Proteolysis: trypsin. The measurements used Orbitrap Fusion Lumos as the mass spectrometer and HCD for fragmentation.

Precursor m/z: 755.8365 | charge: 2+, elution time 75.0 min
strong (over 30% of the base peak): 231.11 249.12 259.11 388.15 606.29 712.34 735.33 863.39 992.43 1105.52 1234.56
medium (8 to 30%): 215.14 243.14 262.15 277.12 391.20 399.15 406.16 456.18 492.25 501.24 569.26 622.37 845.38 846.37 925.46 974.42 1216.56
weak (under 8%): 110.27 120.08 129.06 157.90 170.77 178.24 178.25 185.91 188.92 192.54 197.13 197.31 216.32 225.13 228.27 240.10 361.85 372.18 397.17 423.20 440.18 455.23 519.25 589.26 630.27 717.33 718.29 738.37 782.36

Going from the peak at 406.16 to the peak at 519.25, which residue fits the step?
Observed 113.09, residue mass 113.08, matched to leucine or isoleucine (L/I).

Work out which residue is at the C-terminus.
R, that is, arginine.

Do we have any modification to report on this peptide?
No, none to report.

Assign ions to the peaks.
imm. F at 120.08; int. EL-CO at 215.14; int. EL-H2O at 225.13; int. EL at 243.14; a2 at 249.12; b2-H2O at 259.11; y2 at 262.15; b2 at 277.12; int. ELE at 372.18; b3-H2O at 388.15; y3 at 391.20; b3 at 406.16; y7-H2O^2+ at 423.20; y4 at 492.25; b4-H2O at 501.24; b4 at 519.25; y5-NH3 at 589.26; y5 at 606.29; y6 at 735.33; y7-H2O at 845.38; y7-NH3 at 846.37; y7 at 863.39; y8-H2O at 974.42; y8 at 992.43; y9 at 1105.52; y10 at 1234.56

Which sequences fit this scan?
EFELEQENTESR - confident

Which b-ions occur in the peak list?
b2, b3 and b4.

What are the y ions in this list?
y2, y3, y4, y5, y6, y7, y8, y9 and y10.

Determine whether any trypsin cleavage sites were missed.
No.